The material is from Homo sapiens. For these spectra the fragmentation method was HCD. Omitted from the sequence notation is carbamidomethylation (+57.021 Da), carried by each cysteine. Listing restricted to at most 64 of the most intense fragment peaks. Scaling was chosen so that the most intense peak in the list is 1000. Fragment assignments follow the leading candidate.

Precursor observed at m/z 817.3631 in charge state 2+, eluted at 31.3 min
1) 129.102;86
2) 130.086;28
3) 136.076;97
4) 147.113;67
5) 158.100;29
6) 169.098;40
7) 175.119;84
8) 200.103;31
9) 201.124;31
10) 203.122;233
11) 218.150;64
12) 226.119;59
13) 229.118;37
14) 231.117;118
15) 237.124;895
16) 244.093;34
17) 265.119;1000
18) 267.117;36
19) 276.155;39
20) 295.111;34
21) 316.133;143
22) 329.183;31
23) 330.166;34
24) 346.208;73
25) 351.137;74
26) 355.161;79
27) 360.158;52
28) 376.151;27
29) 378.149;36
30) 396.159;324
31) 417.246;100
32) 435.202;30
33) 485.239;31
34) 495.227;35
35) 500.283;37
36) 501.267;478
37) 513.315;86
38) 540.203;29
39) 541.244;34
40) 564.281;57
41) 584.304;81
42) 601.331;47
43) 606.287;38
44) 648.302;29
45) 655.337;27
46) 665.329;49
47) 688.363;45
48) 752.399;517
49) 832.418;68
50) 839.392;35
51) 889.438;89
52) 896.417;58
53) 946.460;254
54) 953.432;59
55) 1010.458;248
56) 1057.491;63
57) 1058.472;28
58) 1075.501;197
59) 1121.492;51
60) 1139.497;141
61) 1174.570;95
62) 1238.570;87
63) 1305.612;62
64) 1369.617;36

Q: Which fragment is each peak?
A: 147.113 -> y1 +K, 218.150 -> y2 +A, 346.208 -> y3 +Q, 417.246 -> y4 +A, 564.281 -> y5 +M(ox), 665.329 -> y6 +T, 839.392 -> y8 +SS, 896.417 -> y9 +G, 953.432 -> y10 +G, 1010.458 -> y11 +G, 1139.497 -> y12 +E, 1238.570 -> y13 +V, 1369.617 -> y14 +M, 265.119 -> b2 +TY, 396.159 -> b3 +M, 495.227 -> b4 +V, 129.102 -> y1-H2O, 130.086 -> y1-NH3, 201.124 -> y2-NH3, 329.183 -> y3-NH3, 500.283 -> y5-CH4SO, 601.331 -> y6-CH4SO, 648.302 -> y6-NH3, 688.363 -> y7-CH4SO, 832.418 -> y9-CH4SO, 889.438 -> y10-CH4SO, 946.460 -> y11-CH4SO, 1075.501 -> y12-CH4SO, 1121.492 -> y12-H2O, 1174.570 -> y13-CH4SO, 1305.612 -> y14-CH4SO, 378.149 -> b3-H2O, 237.124 -> a2, 200.103 -> internal AQ, 203.122 -> internal MV-CO, 229.118 -> internal VE, 231.117 -> internal MV, 244.093 -> internal EGG, 267.117 -> internal YM-CO, 295.111 -> internal YM, 360.158 -> internal MVE, 136.076 -> Y immonium

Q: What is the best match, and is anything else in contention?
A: TYMVEGGGSSTM(ox)AQAK
Estimated confidence: confident

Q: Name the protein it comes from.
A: Uroporphyrinogen decarboxylase (UROD, P06132), residues 163 to 178.

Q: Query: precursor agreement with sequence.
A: The calculated m/z comes out at 817.3635, for an error of -0.4 ppm.